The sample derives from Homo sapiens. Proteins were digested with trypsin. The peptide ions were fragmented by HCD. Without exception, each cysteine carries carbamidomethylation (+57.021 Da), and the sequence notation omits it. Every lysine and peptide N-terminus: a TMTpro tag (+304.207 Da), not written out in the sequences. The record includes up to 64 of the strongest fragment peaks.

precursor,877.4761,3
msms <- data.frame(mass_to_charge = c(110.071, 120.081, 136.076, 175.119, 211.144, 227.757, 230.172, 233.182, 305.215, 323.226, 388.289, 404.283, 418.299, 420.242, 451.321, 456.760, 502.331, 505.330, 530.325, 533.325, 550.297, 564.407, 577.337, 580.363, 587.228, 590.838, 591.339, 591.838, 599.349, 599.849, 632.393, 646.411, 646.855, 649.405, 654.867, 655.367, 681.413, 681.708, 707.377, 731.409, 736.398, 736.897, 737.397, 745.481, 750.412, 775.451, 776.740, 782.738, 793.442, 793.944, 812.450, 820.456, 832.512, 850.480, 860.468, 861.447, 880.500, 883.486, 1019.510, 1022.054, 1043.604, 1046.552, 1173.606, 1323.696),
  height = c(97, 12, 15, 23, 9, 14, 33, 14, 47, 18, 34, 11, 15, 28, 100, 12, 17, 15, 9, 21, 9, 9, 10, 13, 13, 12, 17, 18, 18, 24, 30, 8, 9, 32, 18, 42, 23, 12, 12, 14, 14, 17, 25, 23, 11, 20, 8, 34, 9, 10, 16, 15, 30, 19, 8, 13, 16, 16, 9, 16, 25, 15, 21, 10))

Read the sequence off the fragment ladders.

Precursor m/z 877.4761, charge 3+, neutral mass 2629.406 Da.

y series, C-terminal residue first, counted from water plus a proton (19.018):
y1 451.321: +432.303 = K(+304.21)
y2 580.363: +129.042 = E
y3 681.413: +101.050 = T
y4 812.450: +131.037 = M
y5 883.486: +71.036 = A
y6 1046.552: +163.066 = Y
What remains between the final y ion and the whole peptide (MH+)? 1583.86 = a gap (residues unknown)

For the b series, read from the N-terminus and start from a proton (1.007):
b1 420.242: +419.235 = D with the terminal +304.21
b2 533.325: +113.083 = L/I
b3 632.393: +99.068 = V
b4 745.481: +113.088 = L/I
b5 832.512: +87.031 = S
b7 1043.604: +211.092 = a gap that may be N + P (this step gives no order)

Given the precursor mass, the b ion at 1043.604 and the y ion at 1046.552 break bonds that are 541.27 apart: a gap (residues unknown)

From these steps alone: DLVLS(211.092 Da)(541.27 Da)YAMTEK. Read L as L or I.

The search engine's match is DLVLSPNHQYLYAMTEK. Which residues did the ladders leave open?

211.092 Da is PN, whose residues add up to 211.096.
541.27 Da is HQYL, whose residues add up to 541.265.
The peptide's calculated mass is 2629.407 Da.

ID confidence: 99%
Fragment assignments:
110.071 immonium H
136.076 immonium Y
305.215 tag ion
420.242 b1
451.321 y1
505.330 a2
533.325 b2
580.363 y2
590.838 b8 2+
591.339 b8 2+ isotope
591.838 b8 2+ 2nd isotope
632.393 b3
654.867 b9 2+
681.413 y3
736.398 b10 2+
736.897 b10 2+ isotope
737.397 b10 2+ 2nd isotope
745.481 b4
812.450 y4
832.512 b5
883.486 y5
1043.604 b7
1046.552 y6